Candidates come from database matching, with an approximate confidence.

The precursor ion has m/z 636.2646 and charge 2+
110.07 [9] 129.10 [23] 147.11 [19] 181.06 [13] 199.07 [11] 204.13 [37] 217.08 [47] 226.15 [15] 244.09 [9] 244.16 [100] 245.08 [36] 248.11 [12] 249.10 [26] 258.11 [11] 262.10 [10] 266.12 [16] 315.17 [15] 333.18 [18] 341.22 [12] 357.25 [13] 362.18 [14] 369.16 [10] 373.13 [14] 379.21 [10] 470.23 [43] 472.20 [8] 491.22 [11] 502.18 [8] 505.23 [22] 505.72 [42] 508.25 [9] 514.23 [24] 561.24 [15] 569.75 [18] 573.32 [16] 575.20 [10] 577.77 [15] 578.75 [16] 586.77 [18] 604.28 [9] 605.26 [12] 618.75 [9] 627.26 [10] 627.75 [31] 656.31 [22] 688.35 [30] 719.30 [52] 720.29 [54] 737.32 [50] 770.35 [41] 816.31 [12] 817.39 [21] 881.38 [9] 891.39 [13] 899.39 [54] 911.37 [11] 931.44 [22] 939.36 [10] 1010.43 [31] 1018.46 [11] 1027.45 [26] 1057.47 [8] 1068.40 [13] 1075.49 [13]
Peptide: DEQENWHEGK - 99%
Formula: C53H74N16O21
Monoisotopic mass: 1270.5214 Da
Precursor error: -5.3 ppm
Bonds covered: 9 of 9
Measured neutral mass: 1270.515 Da
Peptide ends: one end was not made by the enzyme
Order not fixed by the main ion series: none
Labelled peaks: imm H = 110.07 | y1-H2O = 129.10 | y1 = 147.11 | y2 = 204.13 | a2 = 217.08 | EN internal = 244.09 | b2 = 245.08 | EQ internal = 258.11 | y3-H2O = 315.17 | y3 = 333.18 | b3 = 373.13 | y4 = 470.23 | b4 = 502.18 | y8-H2O^2 = 505.23 | y8-NH3^2 = 505.72 | y8^2 = 514.23 | y9-H2O^2 = 569.75 | y9^2 = 578.75 | prec-H2O^2 = 627.26 | prec-NH3^2 = 627.75 | y5 = 656.31 | y6 = 770.35 | y7-H2O = 881.38 | y7 = 899.39 | b7 = 939.36 | y8-NH3 = 1010.43 | y8 = 1027.45 | b8 = 1068.40

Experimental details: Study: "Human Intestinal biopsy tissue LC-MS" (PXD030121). Sample source (organism): Homo sapiens. Experimental condition: material: colon biopsy tissue; clinical group: severe ulcerative colitis; treatment: none (no infliximab history). Cleavage enzyme: trypsin. Setup: Orbitrap Exploris 480, HCD.